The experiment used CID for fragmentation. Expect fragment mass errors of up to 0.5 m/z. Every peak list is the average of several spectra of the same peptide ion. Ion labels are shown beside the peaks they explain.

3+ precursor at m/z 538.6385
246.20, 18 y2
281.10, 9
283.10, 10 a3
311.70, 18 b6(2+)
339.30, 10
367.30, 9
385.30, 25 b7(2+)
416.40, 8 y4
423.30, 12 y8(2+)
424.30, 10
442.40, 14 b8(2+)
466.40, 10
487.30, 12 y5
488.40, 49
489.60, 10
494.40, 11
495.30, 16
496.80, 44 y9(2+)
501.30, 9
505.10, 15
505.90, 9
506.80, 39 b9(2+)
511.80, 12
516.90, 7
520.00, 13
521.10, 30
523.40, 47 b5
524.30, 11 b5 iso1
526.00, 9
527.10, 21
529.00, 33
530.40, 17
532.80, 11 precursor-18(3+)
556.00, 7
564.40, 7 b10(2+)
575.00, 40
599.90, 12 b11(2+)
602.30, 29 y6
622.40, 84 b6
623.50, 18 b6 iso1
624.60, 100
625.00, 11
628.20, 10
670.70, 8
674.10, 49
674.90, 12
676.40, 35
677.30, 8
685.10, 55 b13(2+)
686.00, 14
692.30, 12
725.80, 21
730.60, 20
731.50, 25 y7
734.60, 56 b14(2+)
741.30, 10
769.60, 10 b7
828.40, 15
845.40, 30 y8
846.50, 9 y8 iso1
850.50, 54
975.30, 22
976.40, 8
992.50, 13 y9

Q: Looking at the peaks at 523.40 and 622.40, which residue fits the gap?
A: Subtraction gives 99.00, which matches the residue mass of valine (V) (99.07).

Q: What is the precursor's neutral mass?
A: Evaluating 3 × (m/z − 1.00728) gives 1612.894 Da.

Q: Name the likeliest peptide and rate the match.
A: RGPLVVFNEDAGIVK
Posterior probability: 0.99

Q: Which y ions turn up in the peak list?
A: y2, y4, y5, y6, y7, y8 and y9.

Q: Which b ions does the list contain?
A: b5, b6, b7, b8, b9, b10, b11, b13 and b14.